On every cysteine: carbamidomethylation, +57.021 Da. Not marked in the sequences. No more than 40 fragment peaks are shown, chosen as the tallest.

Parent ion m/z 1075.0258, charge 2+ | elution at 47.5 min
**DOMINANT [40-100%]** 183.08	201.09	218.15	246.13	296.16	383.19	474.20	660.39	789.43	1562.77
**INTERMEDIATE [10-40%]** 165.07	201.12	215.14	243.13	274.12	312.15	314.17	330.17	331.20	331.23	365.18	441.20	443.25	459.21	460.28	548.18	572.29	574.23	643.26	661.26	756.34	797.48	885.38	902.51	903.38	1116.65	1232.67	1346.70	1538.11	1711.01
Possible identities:
1) (ac)-ASICISEDDTLIESLEIAK, probability 90%
Modifications: acetylation on the N-terminus; Precursor mass error: -6.4 ppm; Matched intensity: 66%; Bonds covered: 12 of 18; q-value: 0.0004; Taxon: Flavobacterium johnsoniae; Neutral mass: 2148.037 Da
Matched peaks: [(183.08, "b2-H2O"), (201.09, "b2"), (201.12, "y2-NH3"), (215.14, "int. TL"), (218.15, "y2"), (243.13, "int. IE"), (246.13, "int. IC-CO"), (274.12, "int. IC"), (296.16, "b3-H2O"), (312.15, "int. ISE-H2O"), (314.17, "b3"), (330.17, "int. ISE"), (331.23, "y3"), (443.25, "y4-NH3"), (459.21, "int. ESLE"), (460.28, "y4"), (474.20, "b4"), (660.39, "y6"), (789.43, "y7"), (902.51, "y8"), (1116.65, "y10"), (1346.70, "y12"), (1562.77, "y14")]

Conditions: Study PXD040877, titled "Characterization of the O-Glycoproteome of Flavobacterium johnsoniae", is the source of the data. The specimen is from Flavobacterium johnsoniae UW101. Experimental condition: strain: UW101; material: soluble fraction; extract: SDS-PAGE gel bands, trypsin digest. The digestion used trypsin. MS instrument: Orbitrap Fusion Lumos.